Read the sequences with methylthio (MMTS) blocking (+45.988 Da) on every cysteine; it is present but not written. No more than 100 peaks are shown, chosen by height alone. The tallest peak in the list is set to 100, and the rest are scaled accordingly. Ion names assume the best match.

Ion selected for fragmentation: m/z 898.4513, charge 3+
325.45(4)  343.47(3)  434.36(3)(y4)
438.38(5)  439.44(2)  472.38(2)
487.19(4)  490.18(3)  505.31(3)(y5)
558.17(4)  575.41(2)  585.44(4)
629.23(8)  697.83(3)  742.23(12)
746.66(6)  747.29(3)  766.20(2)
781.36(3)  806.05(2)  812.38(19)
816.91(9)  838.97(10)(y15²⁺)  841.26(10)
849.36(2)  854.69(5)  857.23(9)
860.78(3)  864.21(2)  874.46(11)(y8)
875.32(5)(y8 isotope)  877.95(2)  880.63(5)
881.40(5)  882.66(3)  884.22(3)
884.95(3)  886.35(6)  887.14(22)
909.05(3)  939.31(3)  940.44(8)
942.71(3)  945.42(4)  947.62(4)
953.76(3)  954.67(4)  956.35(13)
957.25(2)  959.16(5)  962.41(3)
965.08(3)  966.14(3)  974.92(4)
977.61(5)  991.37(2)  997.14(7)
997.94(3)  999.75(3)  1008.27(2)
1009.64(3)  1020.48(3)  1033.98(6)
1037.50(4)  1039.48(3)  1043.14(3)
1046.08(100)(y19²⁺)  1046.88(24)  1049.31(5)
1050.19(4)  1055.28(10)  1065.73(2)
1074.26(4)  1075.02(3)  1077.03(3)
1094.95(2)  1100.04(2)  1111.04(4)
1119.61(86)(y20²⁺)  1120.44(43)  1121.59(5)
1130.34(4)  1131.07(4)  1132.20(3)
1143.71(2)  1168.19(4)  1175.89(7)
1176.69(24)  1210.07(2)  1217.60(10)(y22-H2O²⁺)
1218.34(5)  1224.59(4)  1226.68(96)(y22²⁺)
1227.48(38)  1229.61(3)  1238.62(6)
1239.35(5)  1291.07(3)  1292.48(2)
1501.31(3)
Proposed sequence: IQTIFPSDDDRIFAEAQQLASEAK
Conf.: 99%
Alternatives: none in contention
Modifications: none | Calculated mass: 2692.3344 Da | Precursor mass error: -0.9 ppm | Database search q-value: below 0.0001 | Organism: Bemisia tabaci | Observed mass: 2692.332 Da | Residues whose order the peaks leave open: I1-Q2, T3-I4, P6-D9, D10-A16, Q17-L19, S21-K24

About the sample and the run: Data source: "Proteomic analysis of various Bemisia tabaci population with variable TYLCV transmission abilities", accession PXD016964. The sample analysed here came from Bemisia tabaci. Enzymatic digestion was performed using trypsin. The mass spectrometer used for acquisition was LTQ Orbitrap Velos. MS2 resolution: low (0.5 m/z tolerance).